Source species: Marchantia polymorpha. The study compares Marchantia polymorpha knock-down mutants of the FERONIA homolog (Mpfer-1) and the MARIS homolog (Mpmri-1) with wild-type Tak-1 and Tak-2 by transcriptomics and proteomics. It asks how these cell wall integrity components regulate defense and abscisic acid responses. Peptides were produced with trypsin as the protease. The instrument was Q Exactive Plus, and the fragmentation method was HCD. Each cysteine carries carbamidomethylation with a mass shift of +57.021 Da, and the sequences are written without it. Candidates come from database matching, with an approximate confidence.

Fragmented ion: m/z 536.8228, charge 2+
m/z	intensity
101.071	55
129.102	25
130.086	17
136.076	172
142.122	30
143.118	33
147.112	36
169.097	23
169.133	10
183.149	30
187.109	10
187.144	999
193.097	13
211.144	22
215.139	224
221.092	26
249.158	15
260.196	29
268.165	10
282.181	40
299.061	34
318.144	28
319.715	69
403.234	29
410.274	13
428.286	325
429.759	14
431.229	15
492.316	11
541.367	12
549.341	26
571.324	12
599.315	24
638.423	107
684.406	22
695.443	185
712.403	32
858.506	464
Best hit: TIYGPLPALK
Match confidence: very high
PTMs: none
Monoisotopic mass: 1071.6328 Da
Precursor error: -1.7 ppm
Intensity explained: 90%
Cleavages seen: 7 of 9
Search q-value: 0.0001
Order not shown by the fragments: T1-I2, P7-A8
What each peak is: y1-H2O = 129.102; y1-NH3 = 130.086; immonium Y = 136.076; y1 = 147.112; int PA = 169.097; int PL-CO = 183.149; a2 = 187.144; int YG-CO = 193.097; int PL = 211.144; b2 = 215.139; int YG = 221.092; y2 = 260.196; int GPL = 268.165; int LPA = 282.181; int YGP = 318.144; y6^2+ = 319.715; y4-H2O = 410.274; y4 = 428.286; y8^2+ = 429.759; int IYGP = 431.229; int PLPAL = 492.316; y5 = 541.367; y6 = 638.423; y7 = 695.443; y8 = 858.506